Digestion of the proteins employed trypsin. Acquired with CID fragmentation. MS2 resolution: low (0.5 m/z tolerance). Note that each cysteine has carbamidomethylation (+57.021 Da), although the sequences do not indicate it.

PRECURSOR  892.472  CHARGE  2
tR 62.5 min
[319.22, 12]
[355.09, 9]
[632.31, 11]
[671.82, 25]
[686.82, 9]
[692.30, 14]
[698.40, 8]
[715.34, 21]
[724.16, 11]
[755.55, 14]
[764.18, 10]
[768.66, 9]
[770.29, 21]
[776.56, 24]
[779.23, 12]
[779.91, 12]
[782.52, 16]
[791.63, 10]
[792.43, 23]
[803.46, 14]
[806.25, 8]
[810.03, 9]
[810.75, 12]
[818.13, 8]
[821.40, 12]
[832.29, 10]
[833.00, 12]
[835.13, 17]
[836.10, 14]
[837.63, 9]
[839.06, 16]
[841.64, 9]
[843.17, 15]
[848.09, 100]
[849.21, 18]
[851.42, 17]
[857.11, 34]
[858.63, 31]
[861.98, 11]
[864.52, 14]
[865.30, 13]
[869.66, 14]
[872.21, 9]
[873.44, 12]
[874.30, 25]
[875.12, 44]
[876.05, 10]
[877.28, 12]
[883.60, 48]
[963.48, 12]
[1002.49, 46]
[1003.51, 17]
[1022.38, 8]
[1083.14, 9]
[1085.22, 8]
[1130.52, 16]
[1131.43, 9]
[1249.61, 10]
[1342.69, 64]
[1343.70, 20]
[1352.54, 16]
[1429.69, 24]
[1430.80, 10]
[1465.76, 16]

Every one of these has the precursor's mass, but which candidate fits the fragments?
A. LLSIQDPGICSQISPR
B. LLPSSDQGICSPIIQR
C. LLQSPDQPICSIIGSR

Candidate C, LLQSPDQPICSIIGSR.

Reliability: almost certain, 99%
Peaks accounted for: 319.22: y3, 355.09: b3, 632.31: y6, 671.82: y12++, 715.34: y13++, 782.52: b7, 792.43: y7, 851.42: a8, 883.60: parent-H2O++, 1002.49: y9, 1003.51: y9 isotope, 1130.52: y10, 1131.43: y10 isotope, 1342.69: y12, 1343.70: y12 isotope, 1352.54: b12, 1429.69: y13, 1430.80: y13 isotope, 1465.76: b13